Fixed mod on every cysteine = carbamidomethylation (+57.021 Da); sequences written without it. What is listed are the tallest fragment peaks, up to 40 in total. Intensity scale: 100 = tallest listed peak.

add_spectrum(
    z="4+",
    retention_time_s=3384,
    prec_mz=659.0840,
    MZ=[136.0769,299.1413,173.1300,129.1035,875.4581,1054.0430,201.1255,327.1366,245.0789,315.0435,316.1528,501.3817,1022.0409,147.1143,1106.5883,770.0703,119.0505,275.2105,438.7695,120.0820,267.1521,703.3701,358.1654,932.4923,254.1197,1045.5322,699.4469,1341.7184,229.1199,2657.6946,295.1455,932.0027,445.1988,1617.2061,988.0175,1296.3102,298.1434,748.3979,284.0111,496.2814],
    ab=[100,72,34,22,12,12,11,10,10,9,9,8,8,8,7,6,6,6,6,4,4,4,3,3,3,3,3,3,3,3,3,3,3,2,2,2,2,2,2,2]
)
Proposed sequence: YYSLDELSEKGIEDDLM(ox)DLIKK
Confidence: 0.99
Formula: C116H185N25O42S | Error: +9.1 ppm | Explained intensity: 87% | Bonds covered: 11 of 21 | Protein: Serine/threonine-protein phosphatase CPPED1 (CPPED1, Q9BRF8) | Protein's organism: Homo sapiens | Observed mass: 2632.307 Da | Residues whose order the peaks leave open: S3-L4, D5-E6, S8-K10, G11-E13, L16-D18
Interpreted peaks: y1-H2O (129.10); Imm-Y (136.08); y1 (147.11); internal SL-CO (173.13); internal SL (201.13); internal LD (229.12); internal DE (245.08); y2 (275.21); internal SLD-H2O (298.14); a2 (299.14); internal SLD (316.15); b2 (327.14); internal LDE (358.17); y7²⁺ (438.77); internal SLDE (445.20); y8²⁺ (496.28); y4 (501.38); y6-CH4SO (699.45); y12²⁺ (703.37); y15²⁺ (875.46); y16²⁺ (932.00); y17-NH3²⁺ (988.02); y18-CH4SO²⁺ (1022.04); y18-NH3²⁺ (1045.53); y18²⁺ (1054.04); y9 (1106.59)

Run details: The biological source of the sample is Homo sapiens. Proteins were cut into peptides with trypsin. MS/MS fragmentation: HCD.